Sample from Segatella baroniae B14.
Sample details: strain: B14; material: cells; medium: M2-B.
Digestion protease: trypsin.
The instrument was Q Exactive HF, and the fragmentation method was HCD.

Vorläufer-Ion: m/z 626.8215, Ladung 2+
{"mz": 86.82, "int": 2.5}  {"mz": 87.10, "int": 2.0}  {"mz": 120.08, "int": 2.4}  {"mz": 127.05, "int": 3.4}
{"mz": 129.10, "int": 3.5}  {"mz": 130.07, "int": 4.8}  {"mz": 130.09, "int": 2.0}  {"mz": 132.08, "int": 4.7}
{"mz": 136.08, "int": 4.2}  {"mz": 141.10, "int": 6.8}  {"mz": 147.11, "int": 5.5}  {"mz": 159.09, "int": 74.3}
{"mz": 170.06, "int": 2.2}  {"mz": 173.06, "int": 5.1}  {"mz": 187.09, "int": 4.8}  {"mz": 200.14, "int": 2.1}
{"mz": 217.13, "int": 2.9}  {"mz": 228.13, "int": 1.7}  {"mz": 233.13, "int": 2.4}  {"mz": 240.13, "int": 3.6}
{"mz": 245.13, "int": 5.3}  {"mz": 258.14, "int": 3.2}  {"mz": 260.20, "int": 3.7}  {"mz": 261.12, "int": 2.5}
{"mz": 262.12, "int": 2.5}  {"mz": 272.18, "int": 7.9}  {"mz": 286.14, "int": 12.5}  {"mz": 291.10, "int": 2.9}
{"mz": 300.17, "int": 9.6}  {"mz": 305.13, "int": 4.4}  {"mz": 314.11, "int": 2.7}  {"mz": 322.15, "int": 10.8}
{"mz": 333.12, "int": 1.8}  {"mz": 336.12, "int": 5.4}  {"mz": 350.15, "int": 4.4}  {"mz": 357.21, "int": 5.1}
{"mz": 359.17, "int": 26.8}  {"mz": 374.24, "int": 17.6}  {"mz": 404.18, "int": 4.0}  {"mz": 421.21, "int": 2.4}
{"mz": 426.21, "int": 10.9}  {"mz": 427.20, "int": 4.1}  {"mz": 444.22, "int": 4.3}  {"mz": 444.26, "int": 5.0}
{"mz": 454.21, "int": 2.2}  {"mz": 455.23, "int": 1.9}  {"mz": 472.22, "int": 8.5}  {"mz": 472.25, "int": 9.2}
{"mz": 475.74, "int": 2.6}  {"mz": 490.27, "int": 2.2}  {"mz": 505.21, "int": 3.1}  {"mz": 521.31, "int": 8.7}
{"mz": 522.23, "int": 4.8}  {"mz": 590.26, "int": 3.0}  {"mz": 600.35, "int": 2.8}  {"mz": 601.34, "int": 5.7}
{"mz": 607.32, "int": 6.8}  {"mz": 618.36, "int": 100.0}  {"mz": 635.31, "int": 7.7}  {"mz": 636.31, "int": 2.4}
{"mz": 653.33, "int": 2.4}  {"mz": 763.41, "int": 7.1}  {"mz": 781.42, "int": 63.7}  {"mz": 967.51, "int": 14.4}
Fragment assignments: 147.11: y1 +K, 260.20: y2 +L, 374.24: y3 +N, 521.31: y4 +F, 618.36: y5 +P, 781.42: y6 +Y, 967.51: y7 +W, 173.06: b2 +GD, 286.14: b3 +L, 129.10: y1-H2O, 130.09: y1-NH3, 357.21: y3-NH3, 601.34: y5-NH3, 475.74: y7-NH3²⁺, 454.21: b4-H2O, 258.14: a3, 200.14: internal-NL-CO, 217.13: internal-PF-CO, 228.13: internal-NL, 233.13: internal-YP-CO, 245.13: internal-PF, 261.12: internal-YP, 262.12: internal-FN, 272.18: internal-LW-CO, 300.17: internal-LW, 322.15: internal-WY-CO, 350.15: internal-WY, 359.17: internal-PFN, 472.25: internal-PFNL, 522.23: internal-YPFN, 120.08: F immonium, 136.08: Y immonium, 159.09: W immonium
Potential peptides: {"GDLWYPFNLK": 0.99}
PTMs: none | Molecular formula: C62H85N13O15 | Explained intensity: 77% | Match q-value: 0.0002 | Neutral mass: 1251.628 Da | Order not fixed by the main ion series: G1-D2